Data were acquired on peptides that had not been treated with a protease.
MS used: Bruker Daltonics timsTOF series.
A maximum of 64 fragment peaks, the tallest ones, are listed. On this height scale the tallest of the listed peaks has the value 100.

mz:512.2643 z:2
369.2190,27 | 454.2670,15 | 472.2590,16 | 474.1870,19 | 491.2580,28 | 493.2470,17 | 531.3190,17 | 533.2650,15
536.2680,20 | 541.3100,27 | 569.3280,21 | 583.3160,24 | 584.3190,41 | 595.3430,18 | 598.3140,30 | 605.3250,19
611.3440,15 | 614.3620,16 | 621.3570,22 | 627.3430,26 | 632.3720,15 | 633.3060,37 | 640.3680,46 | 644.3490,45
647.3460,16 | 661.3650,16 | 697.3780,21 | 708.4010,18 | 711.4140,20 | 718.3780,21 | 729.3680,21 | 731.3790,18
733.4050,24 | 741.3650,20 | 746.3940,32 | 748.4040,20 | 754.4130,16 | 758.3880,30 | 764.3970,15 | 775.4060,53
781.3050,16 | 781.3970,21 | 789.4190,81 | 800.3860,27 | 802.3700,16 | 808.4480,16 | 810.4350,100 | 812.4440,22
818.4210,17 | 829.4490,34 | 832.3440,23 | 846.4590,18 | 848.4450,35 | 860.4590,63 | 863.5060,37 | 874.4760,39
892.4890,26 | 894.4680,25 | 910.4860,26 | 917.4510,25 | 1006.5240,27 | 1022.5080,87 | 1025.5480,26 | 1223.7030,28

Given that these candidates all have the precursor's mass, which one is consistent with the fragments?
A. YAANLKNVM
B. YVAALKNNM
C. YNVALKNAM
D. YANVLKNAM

A fits best. The matched b and y ions number 8 for A, 2 for B, 4 for C and 3 for D.

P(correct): 99%
Explained peaks:
789.4190 → y7
860.4590 → y8
775.4060 → b7
644.3490 → b6-NH3
874.4760 → b8
758.3880 → b7-NH3
491.2580 → y4
718.3780 → y6
661.3650 → b6
533.2650 → b5